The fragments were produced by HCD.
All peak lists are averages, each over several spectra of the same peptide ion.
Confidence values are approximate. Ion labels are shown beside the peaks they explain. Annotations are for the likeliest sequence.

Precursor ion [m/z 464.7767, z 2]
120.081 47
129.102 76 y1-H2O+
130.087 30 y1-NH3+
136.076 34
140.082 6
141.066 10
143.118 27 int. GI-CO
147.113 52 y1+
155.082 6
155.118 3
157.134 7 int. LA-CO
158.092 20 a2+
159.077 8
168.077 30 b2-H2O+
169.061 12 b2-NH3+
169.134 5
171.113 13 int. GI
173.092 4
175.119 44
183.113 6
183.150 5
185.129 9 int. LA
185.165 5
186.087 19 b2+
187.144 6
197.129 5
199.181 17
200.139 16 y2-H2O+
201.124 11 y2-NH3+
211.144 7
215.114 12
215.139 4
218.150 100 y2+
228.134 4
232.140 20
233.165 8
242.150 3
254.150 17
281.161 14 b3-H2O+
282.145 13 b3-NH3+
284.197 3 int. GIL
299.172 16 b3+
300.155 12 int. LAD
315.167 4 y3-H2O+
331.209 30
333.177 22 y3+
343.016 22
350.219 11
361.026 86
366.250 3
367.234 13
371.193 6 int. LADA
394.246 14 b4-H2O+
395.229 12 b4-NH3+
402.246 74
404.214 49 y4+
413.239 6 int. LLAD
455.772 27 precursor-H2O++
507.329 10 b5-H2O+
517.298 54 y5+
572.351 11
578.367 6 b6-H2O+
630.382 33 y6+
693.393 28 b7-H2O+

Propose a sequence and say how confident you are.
{"QGILLADAK": "99%"}

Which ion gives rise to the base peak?
m/z 218.150: y2+, the last 2 residues (AK), charge 1+.

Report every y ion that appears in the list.
y1, y2, y3, y4, y5 and y6.